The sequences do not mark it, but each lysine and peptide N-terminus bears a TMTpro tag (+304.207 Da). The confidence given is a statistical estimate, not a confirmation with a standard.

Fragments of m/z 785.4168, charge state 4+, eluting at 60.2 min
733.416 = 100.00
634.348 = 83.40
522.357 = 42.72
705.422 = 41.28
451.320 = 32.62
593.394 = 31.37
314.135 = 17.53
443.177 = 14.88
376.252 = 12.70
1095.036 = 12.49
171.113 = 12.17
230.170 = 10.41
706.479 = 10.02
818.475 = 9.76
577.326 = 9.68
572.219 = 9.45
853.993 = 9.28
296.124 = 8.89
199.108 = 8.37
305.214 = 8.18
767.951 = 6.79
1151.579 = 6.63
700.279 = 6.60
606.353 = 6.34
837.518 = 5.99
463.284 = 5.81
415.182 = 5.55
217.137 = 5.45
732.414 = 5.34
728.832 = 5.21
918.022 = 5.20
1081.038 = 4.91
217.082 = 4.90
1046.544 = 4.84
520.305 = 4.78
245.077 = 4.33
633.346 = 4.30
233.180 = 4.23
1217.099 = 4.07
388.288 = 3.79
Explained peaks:
171.113: GL internal
199.108: PT internal
217.082: TD internal
245.077: DE internal
296.124: PTD-H2O internal
305.214: whole tag
314.135: PTD internal
376.252: b1
443.177: PTDE internal
451.320: y1
463.284: b2
520.305: b3
522.357: y2
572.219: PTDEE internal
577.326: b4
593.394: y3
606.353: a5
634.348: b5
700.279: PTDEEQ internal
705.422: a6
706.479: y4
733.416: b6
767.951: y11^2
818.475: y12^2
837.518: y5
853.993: y13^2
918.022: y14^2
1046.544: b9
1095.036: b19^2
1151.579: b20^2
1217.099: b21^2
Sequence: ASGGGVPTDEEQATGLEREIMLAAK (near certain)
Mods: only the fixed ones | Explained intensity: 92% | Bond coverage: 17 of 24 | Source protein: Cytochrome c oxidase subunit 5B, mitochondrial (COX5B, P10606) | Location: 32-56 | Neutral mass: 3137.638 Da

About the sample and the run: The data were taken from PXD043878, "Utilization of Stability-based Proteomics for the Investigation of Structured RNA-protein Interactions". Organism of origin: Homo sapiens. Experimental condition: strain: LNCaP; material: nuclear lysate. Protease used: trypsin. Tandem mass spectra were obtained on Orbitrap Exploris 480 by means of HCD fragmentation.